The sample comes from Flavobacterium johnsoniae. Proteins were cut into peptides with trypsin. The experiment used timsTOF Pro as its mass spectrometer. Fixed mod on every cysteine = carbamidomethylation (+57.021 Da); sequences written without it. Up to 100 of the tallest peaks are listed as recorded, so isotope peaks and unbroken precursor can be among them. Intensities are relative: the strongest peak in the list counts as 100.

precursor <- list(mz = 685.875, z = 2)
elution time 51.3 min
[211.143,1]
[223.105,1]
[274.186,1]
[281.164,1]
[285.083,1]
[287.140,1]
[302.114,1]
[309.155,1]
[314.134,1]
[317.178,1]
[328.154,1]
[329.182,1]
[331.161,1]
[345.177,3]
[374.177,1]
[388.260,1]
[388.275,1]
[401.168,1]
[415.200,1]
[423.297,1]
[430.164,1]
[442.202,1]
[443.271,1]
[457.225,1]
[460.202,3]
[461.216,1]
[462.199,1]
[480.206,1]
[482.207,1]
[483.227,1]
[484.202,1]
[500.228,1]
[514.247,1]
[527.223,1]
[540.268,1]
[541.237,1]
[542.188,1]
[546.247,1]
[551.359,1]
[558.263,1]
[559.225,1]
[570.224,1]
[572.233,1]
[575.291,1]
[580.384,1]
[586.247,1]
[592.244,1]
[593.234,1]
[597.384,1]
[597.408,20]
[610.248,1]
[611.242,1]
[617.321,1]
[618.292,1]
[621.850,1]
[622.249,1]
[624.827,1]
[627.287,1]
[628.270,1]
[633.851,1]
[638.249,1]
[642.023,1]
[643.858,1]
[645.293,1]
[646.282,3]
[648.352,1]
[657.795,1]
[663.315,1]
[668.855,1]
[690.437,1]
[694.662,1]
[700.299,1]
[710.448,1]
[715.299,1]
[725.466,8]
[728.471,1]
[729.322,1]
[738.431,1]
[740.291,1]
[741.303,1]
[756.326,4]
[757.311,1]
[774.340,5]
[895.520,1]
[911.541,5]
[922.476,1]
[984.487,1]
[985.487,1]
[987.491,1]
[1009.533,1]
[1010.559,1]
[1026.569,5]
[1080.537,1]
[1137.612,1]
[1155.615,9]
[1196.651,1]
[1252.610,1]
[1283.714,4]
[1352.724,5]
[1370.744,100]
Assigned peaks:
274.186: y(2)
597.408: y(5)
725.466: y(6)
911.541: y(7)
1026.569: y(8)
1155.615: y(9)
1283.714: y(10)
345.177: b(3)
460.202: b(4)
646.282: b(5)
774.340: b(6)
580.384: y(5)-NH3
1137.612: y(9)-H2O
628.270: b(5)-H2O
756.326: b(6)-H2O
757.311: b(6)-NH3
1080.537: b(9)-NH3
317.178: a(3)
1370.744: precursor
423.297: int PILV
527.223: int DWQP
Candidate sequences:
#1 SKEDWQPILVR: secure, 99%
Matched intensity: 84%; Protein match: Dihaem cytochrome c (SAMN05444388_10669, A0A1M5PVF5); Measured neutral mass: 1369.735 Da